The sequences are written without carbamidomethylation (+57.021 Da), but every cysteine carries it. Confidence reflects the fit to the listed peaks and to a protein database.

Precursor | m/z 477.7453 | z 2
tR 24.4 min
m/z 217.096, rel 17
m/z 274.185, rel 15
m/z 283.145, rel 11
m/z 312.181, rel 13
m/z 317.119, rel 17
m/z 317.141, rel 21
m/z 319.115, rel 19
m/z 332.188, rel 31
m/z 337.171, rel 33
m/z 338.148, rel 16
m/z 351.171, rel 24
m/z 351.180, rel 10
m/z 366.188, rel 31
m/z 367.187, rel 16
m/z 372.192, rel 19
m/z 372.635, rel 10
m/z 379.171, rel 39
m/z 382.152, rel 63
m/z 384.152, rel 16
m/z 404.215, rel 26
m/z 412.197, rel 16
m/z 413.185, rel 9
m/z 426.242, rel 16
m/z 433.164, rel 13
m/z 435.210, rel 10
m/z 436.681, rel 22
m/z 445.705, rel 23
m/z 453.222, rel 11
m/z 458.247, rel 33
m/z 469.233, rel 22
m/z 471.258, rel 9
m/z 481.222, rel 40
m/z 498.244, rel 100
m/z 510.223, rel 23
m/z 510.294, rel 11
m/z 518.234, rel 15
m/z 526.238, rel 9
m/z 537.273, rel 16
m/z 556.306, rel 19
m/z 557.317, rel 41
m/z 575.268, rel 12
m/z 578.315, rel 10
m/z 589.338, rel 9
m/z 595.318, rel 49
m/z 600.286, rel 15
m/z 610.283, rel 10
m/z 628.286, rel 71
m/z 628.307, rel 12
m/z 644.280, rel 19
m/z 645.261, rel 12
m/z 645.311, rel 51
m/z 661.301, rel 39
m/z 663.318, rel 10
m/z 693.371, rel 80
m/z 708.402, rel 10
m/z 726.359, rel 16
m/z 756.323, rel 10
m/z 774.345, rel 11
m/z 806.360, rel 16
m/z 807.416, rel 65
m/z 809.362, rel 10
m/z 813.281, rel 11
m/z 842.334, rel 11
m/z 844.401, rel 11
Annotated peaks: 556.306 (y4), 693.371 (y5), 807.416 (y6), 404.215 (y6^2), 498.244 (b4), 645.311 (b5), 382.152 (b3-NH3), 481.222 (b4-NH3), 628.286 (b5-NH3), 469.233 (precursor-NH3^2)
Interpretation: FNHVFYK
How sure: 99%
Next best: none
Modified residues: none
Molecular formula: C48H63N11O10
Calculated monoisotopic mass: 953.4759 Da
Precursor mass error: +0.1 ppm
Explained intensity: 36%
Bond coverage: 5 of 6
Precursor neutral mass: 953.476 Da

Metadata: Sample species: Flavobacterium johnsoniae. Recorded for this sample: medium: CYE medium. Enzyme used for proteolysis: trypsin. Data acquired on timsTOF Pro.